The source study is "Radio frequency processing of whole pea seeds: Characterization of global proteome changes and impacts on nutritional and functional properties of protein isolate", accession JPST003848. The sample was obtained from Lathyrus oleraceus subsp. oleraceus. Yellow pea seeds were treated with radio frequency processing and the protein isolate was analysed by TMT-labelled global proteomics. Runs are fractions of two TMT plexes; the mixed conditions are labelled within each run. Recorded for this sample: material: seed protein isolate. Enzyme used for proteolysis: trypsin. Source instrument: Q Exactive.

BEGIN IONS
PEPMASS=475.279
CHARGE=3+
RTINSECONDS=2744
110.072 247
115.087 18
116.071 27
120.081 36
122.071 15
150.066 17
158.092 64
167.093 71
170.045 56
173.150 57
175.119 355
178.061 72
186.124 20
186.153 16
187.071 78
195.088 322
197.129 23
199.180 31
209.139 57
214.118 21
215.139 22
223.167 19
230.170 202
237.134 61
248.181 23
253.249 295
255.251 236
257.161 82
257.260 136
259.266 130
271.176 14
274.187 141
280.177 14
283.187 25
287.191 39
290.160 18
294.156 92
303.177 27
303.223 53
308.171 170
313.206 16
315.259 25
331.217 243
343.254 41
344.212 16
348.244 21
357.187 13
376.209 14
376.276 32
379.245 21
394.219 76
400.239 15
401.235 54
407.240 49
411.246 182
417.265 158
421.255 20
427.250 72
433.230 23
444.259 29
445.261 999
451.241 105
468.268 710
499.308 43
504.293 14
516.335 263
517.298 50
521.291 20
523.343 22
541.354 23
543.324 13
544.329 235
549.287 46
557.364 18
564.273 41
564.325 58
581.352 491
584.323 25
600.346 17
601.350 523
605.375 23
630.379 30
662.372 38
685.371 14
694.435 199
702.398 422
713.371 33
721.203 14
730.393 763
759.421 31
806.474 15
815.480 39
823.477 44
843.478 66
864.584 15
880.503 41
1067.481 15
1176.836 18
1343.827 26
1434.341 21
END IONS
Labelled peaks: 110.072 imm. H, 158.092 y1-NH3, 167.093 internal-GH-CO, 175.119 y1, 186.124 internal-NV-CO, 187.071 internal-GE, 195.088 internal-GH, 209.139 internal-HV-CO, 214.118 internal-NV, 230.170 intact tag, 237.134 internal-HV, 257.161 y2-NH3, 274.187 y2, 294.156 internal-GHV, 303.223 a1, 308.171 internal-LGH, 331.217 b1, 394.219 y3-NH3, 407.240 internal-LGHV, 411.246 y3, 417.265 a2, 421.255 internal-LLGH, 427.250 b2-H2O, 445.261 b2, 451.241 y4-NH3, 468.268 y4, 516.335 a3, 544.329 b3, 564.325 y5-NH3, 581.352 y5, 584.323 b4-NH3, 601.350 b4, 694.435 y6, 702.398 a5, 713.371 b5-NH3, 730.393 b5, 815.480 a6, 823.477 y7, 843.478 b6, 880.503 y8
Possible sequences:
* (+229.16)-TNVGELLGHVR - secure
Formula: C59[13C]4H107N18[15N]O18
Theoretical neutral mass: 1422.8146 Da
Bond coverage: 10 of 10
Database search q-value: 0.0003
Order not fixed by the main ion series: none